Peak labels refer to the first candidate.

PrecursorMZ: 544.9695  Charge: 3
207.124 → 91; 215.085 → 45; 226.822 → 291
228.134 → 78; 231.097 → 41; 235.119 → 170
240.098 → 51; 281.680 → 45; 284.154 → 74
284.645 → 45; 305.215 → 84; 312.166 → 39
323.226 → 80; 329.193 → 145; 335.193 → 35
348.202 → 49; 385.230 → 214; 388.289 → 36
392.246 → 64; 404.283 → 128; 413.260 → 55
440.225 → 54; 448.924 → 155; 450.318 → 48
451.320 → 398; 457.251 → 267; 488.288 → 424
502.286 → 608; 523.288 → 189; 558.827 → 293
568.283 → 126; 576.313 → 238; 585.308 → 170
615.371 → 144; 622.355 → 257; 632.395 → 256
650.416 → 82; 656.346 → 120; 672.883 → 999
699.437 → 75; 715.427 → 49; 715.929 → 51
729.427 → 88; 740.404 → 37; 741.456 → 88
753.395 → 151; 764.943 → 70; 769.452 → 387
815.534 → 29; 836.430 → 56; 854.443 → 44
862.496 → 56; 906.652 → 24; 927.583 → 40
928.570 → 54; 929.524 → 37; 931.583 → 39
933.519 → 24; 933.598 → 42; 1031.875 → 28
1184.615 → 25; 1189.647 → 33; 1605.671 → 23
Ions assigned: y1 = 451.320; y3 = 650.416; b1 = 392.246; b2 = 523.288; b3 = 622.355; b4 = 753.395; b5 = 854.443; y2-NH3++ = 281.680; y5-H2O = 862.496; b5-H2O = 836.430; cleaved tag = 305.215
Top candidate: [+304.2071]-SMVMTEAQK[+304.2071], very strong
PTMs: a TMTpro tag on the N-terminus and a TMTpro tag on K9; Theoretical neutral mass: 1631.8872 Da; Error: -0.3 ppm; Bonds covered: 7 of 8; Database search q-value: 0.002; Observed mass: 1631.887 Da; Order not fixed by the main ion series: A7-Q8

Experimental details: The peptides come from proteins digested with trypsin. Acquired on Orbitrap Fusion Lumos.